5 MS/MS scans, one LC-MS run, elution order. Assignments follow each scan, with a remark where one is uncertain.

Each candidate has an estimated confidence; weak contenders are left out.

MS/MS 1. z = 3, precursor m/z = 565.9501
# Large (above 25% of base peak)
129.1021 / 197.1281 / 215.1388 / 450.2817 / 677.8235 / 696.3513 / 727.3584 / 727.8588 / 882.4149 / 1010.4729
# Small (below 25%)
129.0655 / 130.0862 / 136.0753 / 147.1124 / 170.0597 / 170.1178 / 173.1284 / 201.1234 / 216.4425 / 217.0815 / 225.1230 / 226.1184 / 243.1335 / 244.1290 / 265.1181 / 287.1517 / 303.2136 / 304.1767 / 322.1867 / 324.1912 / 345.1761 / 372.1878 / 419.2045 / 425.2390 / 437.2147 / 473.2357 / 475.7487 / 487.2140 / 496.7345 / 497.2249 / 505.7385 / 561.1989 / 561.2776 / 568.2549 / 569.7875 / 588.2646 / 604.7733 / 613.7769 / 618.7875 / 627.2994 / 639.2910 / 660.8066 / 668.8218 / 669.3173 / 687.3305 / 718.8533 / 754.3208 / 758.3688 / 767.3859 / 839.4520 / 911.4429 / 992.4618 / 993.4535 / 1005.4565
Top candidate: EIVTDKQDAMDFRK, 0.99
Fragment ions:
215.1388 → a2
450.2817 → y3
129.1021 → y1-H2O
677.8235 → y11^2
727.8588 → y12^2 iso1
882.4149 → y7
1010.4729 → y8
727.3584 → y12^2
696.3513 → y5
767.3859 → y6
569.7875 → y9^2
243.1335 → b2
627.2994 → y10^2
911.4429 → b8-H2O
244.1290 → internal-DK
993.4535 → y8-NH3
669.3173 → y11-NH3^2
173.1284 → internal-VT-CO
473.2357 → internal-TDKQ
505.7385 → y8^2
345.1761 → internal-TDK
225.1230 → b2-H2O
497.2249 → y8-NH3^2
496.7345 → y8-H2O^2
561.2776 → y9-NH3^2
668.8218 → y11-H2O^2
304.1767 → internal-FR
303.2136 → y2
201.1234 → internal-VT
487.2140 → internal-DKQD
130.0862 → y1-NH3
618.7875 → y10-NH3^2
217.0815 → internal-TD
147.1124 → y1
372.1878 → internal-DKQ
992.4618 → y8-H2O
324.1912 → b3-H2O
425.2390 → b4-H2O
419.2045 → internal-DFR

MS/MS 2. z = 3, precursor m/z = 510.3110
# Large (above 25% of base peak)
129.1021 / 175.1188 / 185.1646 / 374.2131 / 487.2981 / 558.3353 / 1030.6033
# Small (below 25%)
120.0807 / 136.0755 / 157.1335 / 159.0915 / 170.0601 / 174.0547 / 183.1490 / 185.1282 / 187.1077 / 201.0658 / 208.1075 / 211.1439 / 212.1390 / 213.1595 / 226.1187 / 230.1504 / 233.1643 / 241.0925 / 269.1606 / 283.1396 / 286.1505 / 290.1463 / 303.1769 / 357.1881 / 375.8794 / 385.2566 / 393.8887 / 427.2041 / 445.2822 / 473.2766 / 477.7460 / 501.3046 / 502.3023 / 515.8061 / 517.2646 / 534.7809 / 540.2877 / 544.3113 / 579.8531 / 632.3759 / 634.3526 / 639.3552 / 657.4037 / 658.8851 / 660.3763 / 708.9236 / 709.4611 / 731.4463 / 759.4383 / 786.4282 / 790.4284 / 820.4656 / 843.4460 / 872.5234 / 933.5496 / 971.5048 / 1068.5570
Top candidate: IVGTKPLYVALAQR, 0.99
Fragment ions:
1030.6033 → y9
558.3353 → y5
185.1646 → a2
487.2981 → y4
175.1188 → y1
374.2131 → y3
657.4037 → y6
820.4656 → y7
213.1595 → b2
136.0755 → Y immonium
872.5234 → b8
211.1439 → internal-PL
579.8531 → y10^2
933.5496 → y8
183.1490 → internal-PL-CO
230.1504 → internal-TK
502.3023 → internal-KPLY
357.1881 → y3-NH3
212.1390 → internal-TK-H2O
709.4611 → b7
658.8851 → y12^2
515.8061 → y9^2
544.3113 → internal-PLYVA
303.1769 → y2
157.1335 → internal-AL-CO
473.2766 → internal-PLYV
286.1505 → y2-NH3
185.1282 → internal-AL

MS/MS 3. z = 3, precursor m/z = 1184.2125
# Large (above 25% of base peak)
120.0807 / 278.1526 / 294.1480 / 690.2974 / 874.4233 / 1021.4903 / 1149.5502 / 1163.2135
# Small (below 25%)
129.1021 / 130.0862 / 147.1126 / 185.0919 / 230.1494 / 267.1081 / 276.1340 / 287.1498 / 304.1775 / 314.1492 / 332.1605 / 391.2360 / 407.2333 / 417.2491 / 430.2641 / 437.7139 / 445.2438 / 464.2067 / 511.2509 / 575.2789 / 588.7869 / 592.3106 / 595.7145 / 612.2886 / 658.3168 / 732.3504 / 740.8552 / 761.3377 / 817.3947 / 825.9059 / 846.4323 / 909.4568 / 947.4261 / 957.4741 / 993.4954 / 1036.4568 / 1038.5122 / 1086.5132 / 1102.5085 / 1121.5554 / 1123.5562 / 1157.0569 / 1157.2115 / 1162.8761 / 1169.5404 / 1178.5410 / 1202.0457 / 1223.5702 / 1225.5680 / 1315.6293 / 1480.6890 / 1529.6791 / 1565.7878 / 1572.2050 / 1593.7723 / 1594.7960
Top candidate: FRC(+57.02)PEALFQPSFLGM(+15.99)EAC(+57.02)GIHETTYNSIMK, 0.98
Fragment ions:
1149.5502 → b9
1021.4903 → b8
874.4233 → b7
120.0807 → F immonium
278.1526 → y2
690.2974 → b5
129.1021 → y1-H2O
761.3377 → b6
575.2789 → b9^2
147.1126 → y1
1223.5702 → y10
1121.5554 → a9
332.1605 → internal-PSF
1086.5132 → y9
1178.5410 → p-NH3^3
276.1340 → internal-FQ
314.1492 → internal-PSF-H2O
957.4741 → y8
130.0862 → y1-NH3
1162.8761 → p-CH4SO^3
267.1081 → internal-HE
612.2886 → y10^2
511.2509 → b8^2
993.4954 → a8
1593.7723 → b13
287.1498 → b2-NH3
464.2067 → b3
185.0919 → internal-PS
658.3168 → b11-H2O^2
817.3947 → b14-NH3^2
846.4323 → a7
437.7139 → b7^2
445.2438 → internal-PSFL
1480.6890 → b12
825.9059 → b14^2
1565.7878 → a13
592.3106 → y5
1315.6293 → b11-H2O
304.1775 → b2
391.2360 → y3
740.8552 → b12^2

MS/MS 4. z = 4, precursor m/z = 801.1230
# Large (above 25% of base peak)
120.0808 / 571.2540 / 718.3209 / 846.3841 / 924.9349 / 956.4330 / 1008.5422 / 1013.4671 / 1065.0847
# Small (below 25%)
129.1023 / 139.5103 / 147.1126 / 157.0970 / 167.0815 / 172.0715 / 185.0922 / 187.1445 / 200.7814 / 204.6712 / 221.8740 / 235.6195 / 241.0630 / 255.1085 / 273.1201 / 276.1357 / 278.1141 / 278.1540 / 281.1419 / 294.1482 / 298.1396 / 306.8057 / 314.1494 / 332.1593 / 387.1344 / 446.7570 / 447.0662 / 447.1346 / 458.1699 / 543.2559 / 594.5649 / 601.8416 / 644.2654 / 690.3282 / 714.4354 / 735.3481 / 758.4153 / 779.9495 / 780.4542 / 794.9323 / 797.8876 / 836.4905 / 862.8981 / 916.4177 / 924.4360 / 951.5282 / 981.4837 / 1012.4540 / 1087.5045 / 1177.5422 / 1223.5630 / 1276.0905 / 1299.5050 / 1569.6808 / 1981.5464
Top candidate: C(+57.02)PEALFQPSFLGMEANGIHETTYNSIM(+15.99)K, 0.70; C(+57.02)PEALFQPSFLGM(+15.99)EANGIHETTYNSIMK, 0.20
Positional isomers that this scan does not fully resolve.
Fragment ions, taking the likeliest candidate:
120.0808 → F immonium
571.2540 → b5
846.3841 → b7
956.4330 → y17^2
924.9349 → y17-CH4SO^2 iso1
718.3209 → b6
924.4360 → y17-CH4SO^2
294.1482 → y2
1012.4540 → b9-H2O
314.1494 → internal-PSF-H2O
543.2559 → a5
387.1344 → b3
458.1699 → b4
298.1396 → internal-PEA
690.3282 → a6
129.1023 → y1-H2O
1177.5422 → b10
797.8876 → y14^2
276.1357 → y2-H2O
332.1593 → internal-PSF
147.1126 → y1

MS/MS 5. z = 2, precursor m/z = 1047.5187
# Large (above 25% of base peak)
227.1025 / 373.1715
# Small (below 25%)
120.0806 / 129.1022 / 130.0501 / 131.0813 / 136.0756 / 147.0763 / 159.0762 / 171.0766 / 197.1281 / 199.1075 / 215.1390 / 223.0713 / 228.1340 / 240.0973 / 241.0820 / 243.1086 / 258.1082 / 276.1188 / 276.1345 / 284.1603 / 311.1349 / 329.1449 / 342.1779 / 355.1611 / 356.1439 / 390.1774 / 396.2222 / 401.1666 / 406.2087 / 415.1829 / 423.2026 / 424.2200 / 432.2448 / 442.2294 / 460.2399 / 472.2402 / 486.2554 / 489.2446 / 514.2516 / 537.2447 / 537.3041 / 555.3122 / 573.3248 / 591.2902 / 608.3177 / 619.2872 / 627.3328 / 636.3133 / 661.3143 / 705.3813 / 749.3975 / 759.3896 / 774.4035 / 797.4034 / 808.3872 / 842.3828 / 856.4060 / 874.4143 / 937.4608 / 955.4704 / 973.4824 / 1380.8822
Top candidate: SASTIIADDVIFFQNVPEQ, 0.99
Fragment ions:
373.1715 → y3
227.1025 → internal-PE
258.1082 → y2-H2O
147.0763 → y1
199.1075 → internal-PE-CO
442.2294 → b5-H2O
329.1449 → b4-H2O
276.1188 → y2
120.0806 → F immonium
355.1611 → y3-H2O
130.0501 → y1-NH3
460.2399 → b5
489.2446 → internal-FQNV
243.1086 → internal-QN
555.3122 → b6-H2O
573.3248 → b6
973.4824 → b10
390.1774 → internal-FQN
276.1345 → internal-FQ
874.4143 → b9
423.2026 → internal-FFQ
472.2402 → y4
537.2447 → internal-FFQN
159.0762 → b2
356.1439 → y3-NH3
432.2448 → a5
856.4060 → b9-H2O
401.1666 → internal-ADDV
215.1390 → internal-TI
342.1779 → internal-QNV
197.1281 → internal-VP
415.1829 → internal-IADD
955.4704 → b10-H2O
759.3896 → b8
131.0813 → a2

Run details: The protease here was trypsin. Instrument | Orbitrap Fusion.